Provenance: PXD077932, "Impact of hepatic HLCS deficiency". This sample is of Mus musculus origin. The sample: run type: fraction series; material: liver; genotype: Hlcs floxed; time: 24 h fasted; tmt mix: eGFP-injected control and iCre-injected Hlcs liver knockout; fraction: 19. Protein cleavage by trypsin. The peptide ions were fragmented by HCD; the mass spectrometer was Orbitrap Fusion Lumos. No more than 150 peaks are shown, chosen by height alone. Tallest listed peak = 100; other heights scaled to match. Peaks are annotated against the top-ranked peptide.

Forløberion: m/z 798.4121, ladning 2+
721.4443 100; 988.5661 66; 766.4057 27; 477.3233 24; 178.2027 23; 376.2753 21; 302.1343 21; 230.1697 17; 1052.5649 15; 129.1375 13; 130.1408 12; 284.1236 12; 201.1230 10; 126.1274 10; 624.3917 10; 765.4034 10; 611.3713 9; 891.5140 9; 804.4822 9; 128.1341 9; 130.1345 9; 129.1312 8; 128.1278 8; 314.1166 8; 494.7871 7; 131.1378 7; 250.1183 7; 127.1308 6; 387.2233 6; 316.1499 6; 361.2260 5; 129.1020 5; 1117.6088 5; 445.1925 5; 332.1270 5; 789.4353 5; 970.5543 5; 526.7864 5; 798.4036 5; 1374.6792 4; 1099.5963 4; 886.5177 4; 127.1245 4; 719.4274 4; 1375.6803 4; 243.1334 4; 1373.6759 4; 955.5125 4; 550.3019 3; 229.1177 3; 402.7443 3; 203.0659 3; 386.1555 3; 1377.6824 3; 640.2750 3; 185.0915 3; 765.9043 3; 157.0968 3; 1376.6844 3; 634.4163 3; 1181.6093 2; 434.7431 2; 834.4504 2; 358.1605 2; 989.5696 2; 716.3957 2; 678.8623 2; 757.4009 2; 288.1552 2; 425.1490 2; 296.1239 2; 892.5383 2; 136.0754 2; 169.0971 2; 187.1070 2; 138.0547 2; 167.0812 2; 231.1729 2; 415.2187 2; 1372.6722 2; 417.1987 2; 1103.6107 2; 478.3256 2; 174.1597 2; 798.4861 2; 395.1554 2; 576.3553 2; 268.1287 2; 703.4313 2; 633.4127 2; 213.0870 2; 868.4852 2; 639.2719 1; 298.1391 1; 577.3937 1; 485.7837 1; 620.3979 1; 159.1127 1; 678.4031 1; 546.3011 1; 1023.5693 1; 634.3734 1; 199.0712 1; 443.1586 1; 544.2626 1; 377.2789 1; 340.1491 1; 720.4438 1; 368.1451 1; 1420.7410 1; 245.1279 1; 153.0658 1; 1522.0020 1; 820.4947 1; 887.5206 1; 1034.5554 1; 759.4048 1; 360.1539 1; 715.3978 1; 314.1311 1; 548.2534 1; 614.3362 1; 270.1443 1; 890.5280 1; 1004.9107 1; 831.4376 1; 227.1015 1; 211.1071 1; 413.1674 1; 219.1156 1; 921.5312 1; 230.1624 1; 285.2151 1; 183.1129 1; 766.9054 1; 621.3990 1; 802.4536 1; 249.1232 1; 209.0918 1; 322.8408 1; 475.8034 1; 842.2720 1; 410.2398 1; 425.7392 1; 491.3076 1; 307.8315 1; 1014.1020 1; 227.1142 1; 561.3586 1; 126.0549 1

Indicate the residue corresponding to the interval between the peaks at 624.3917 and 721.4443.
The residue matching the gap of 97.0526 is proline (P), residue mass 97.0528.

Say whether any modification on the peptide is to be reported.
Yes, modified as follows: oxidation on M8 and a TMT 6/10/11-plex tag on K12.

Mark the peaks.
376.28  y1
477.32  y2
624.39  y3
721.44  y4
868.49  y5
955.51  y6
1052.56  y7
526.79  y7++
1181.61  y8
187.11  b2
302.13  b3
415.22  b4
544.26  b5
703.43  y4-H2O
804.48  y5-CH4SO
891.51  y6-CH4SO
988.57  y7-CH4SO
1034.56  y7-H2O
494.79  y7-CH4SO++
1117.61  y8-CH4SO
169.10  b2-H2O
284.12  b3-H2O
159.11  a2
387.22  a4
298.14  internal-SDI-H2O
314.12  internal-PSM[+15.9949]-H2O
316.15  internal-SDI
332.13  internal-PSM[+15.9949]
340.15  internal-DIE-H2O
358.16  internal-DIE
445.19  internal-SDIE
230.17  whole tag
126.13  reporter
127.12  reporter
127.13  reporter
128.13  reporter
128.13  reporter
129.13  reporter
129.14  reporter
130.13  reporter
130.14  reporter
131.14  reporter
231.17  whole tag isotope
377.28  y1 isotope
478.33  y2 isotope
989.57  y7-CH4SO isotope

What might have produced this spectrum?
VSDIEPSM[+15.9949]PFTK[+229.1629] (0.99)

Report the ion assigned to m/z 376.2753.
What appears at m/z 376.2753 is y1, namely the last residue (K), charge 1+.

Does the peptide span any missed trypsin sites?
Missed sites: 0.

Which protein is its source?
Presequence protease, mitochondrial (Pitrm1, Q8K411), residues 562 to 573.

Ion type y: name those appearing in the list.
y1, y2, y3, y4, y5, y6, y7 and y8.